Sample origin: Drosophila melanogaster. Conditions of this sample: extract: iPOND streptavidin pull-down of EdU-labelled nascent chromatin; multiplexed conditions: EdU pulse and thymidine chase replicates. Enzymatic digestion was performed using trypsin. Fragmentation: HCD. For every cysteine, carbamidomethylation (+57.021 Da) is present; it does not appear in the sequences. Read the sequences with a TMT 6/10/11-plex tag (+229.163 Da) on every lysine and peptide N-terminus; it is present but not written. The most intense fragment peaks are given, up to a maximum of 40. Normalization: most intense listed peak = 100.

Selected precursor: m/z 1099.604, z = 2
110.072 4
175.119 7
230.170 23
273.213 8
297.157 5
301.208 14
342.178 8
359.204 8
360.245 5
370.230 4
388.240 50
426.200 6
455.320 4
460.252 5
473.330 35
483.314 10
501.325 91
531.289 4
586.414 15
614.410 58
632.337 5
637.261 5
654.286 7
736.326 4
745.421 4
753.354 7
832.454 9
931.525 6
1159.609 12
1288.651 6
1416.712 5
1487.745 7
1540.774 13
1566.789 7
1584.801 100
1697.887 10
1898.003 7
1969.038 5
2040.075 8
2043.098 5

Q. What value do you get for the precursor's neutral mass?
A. It comes to 2197.193 Da, via (m/z − 1.00728) × 2.

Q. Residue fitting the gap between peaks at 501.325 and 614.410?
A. Gap 113.085: leucine or isoleucine (L/I), residue mass 113.084.

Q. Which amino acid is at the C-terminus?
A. Arginine, written R.

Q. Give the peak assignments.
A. 175.119 (y(1) +R) | 359.204 (y(3) +PS) | 460.252 (y(4) +T) | 531.289 (y(5) +A) | 632.337 (y(6) +T) | 745.421 (y(7) +L) | 832.454 (y(8) +S) | 931.525 (y(9) +V) | 1159.609 (y(11) +NN) | 1288.651 (y(12) +E) | 1416.712 (y(13) +Q) | 1487.745 (y(14) +A) | 1584.801 (y(15) +P) | 1697.887 (y(16) +I) | 1898.003 (y(18) +SL) | 301.208 (b(1) +A) | 388.240 (b(2) +S) | 501.325 (b(3) +L) | 614.410 (b(4) +I) | 342.178 (y(3)-NH3) | 1566.789 (y(15)-H2O) | 370.230 (b(2)-H2O) | 483.314 (b(3)-H2O) | 273.213 (a(1)) | 360.245 (a(2)) | 473.330 (a(3)) | 586.414 (a(4)) | 297.157 (internal PAQ) | 426.200 (internal PAQE) | 654.286 (internal PAQENN) | 230.170 (intact tag)

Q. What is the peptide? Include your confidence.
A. ASLIPAQENNVSLTATPSR
Est. probability: 0.99

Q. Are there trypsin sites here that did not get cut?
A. There are none.

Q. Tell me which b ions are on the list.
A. b1, b2, b3 and b4.